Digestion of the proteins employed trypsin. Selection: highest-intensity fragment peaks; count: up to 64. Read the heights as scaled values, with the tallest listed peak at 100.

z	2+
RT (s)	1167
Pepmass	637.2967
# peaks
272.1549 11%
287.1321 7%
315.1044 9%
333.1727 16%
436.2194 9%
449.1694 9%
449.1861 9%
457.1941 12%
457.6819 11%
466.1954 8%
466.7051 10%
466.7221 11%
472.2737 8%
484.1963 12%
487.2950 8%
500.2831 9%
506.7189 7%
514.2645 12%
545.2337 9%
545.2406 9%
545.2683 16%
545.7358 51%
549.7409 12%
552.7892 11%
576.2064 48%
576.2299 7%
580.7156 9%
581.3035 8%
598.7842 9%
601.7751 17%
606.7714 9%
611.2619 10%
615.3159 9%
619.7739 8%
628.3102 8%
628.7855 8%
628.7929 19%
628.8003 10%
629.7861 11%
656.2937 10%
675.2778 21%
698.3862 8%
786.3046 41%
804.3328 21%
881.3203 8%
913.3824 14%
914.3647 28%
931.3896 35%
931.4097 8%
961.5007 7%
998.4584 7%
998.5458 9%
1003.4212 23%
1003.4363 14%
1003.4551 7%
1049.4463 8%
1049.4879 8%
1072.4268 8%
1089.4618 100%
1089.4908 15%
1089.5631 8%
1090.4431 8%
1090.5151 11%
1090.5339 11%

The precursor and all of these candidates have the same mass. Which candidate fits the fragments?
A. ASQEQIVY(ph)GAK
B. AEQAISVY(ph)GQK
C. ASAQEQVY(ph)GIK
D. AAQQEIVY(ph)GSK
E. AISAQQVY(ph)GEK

E.

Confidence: near certain
Labelled peaks:
internal-SAQ: 287.1321
y3: 333.1727
y7-H2O++: 457.1941
y7-NH3++: 457.6819
y7++: 466.1954
y9++: 545.2337
y4: 576.2064
b6-H2O: 581.3035
y10++: 601.7751
parent-NH3++: 628.7855
y5: 675.2778
b7: 698.3862
y6-NH3: 786.3046
y7-H2O: 913.3824
y7-NH3: 914.3647
y7: 931.3896
y9-NH3: 1072.4268
y9: 1089.4618